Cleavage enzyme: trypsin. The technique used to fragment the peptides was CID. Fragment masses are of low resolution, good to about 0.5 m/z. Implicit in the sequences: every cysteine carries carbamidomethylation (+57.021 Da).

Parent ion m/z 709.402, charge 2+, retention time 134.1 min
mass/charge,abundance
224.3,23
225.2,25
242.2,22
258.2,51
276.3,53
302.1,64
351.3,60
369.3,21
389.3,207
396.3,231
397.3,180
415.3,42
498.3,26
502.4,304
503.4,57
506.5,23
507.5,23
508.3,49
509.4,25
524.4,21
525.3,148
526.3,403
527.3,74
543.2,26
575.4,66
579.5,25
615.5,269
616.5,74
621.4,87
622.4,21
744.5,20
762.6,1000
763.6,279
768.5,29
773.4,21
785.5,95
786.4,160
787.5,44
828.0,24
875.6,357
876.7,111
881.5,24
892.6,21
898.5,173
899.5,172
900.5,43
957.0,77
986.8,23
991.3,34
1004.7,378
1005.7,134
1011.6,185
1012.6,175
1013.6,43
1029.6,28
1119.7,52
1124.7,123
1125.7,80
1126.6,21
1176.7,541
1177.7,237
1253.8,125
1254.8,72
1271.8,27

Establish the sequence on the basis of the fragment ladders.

A precursor at m/z 709.402 with charge 2+ means a neutral mass of 1416.789 Da.

y series, read from the C-terminus, beginning at water plus a proton (19.018):
y2 276.3: +257.3 = a gap that could be A + W, or C(+57.02) + P, or E + K/Q, or R + T
y3 389.3: +113.0 = L/I
y4 502.4: +113.1 = L/I
y5 615.5: +113.1 = L/I
y6 762.6: +147.1 = F
y7 875.6: +113.0 = L/I
y8 1004.7: +129.1 = E
y9 1119.7: +115.0 = D
y10 1176.7: +57.0 = G
Last y ion to whole peptide (MH+): 241.1 = a gap that could be K/Q + L/I

b ions in order from the N-terminus, measured from a proton (1.007):
b2 242.2: +241.2 = a gap that could be K/Q + L/I
b(n) 543.2: +301.0 = a gap that could be D + W
b(n) 1029.6: +486.4 = a stretch that the mass alone does not identify
From the final b ion to the full peptide (MH+, water subtracted): 370.2 = a stretch that the mass alone does not identify

From these steps alone: (241.2 Da)GDELFLLL(257.3 Da). Leu and Ile weigh the same, so both are written L.

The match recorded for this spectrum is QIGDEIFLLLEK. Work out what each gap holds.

- QI: calculated 241.143, observed 241.2
- EK: calculated 257.138, observed 257.3
Peptide mass: 1416.786 Da (calculated).

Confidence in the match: confident, 99%
Matched peaks: y2 (276.3); y3 (389.3); y4 (502.4); y5 (615.5); y6 (762.6); y7 (875.6); y8 (1004.7); y9 (1119.7); y10 (1176.7); b2 (242.2); b5 (543.2); b9 (1029.6); y2-H2O (258.2); y6-H2O (744.5); b2-H2O (224.3); b2-NH3 (225.2); b4-H2O (396.3); b5-H2O (525.3); b5-NH3 (526.3); b7-H2O (785.5); b7-NH3 (786.4); b8-H2O (898.5); b9-H2O (1011.6); b10-H2O (1124.7); b11-H2O (1253.8); y4 isotope (503.4); b5-NH3 isotope (527.3); y5 isotope (616.5); y6 isotope (763.6); b7-NH3 isotope (787.5); y7 isotope (876.7); y8 isotope (1005.7); y10 isotope (1177.7)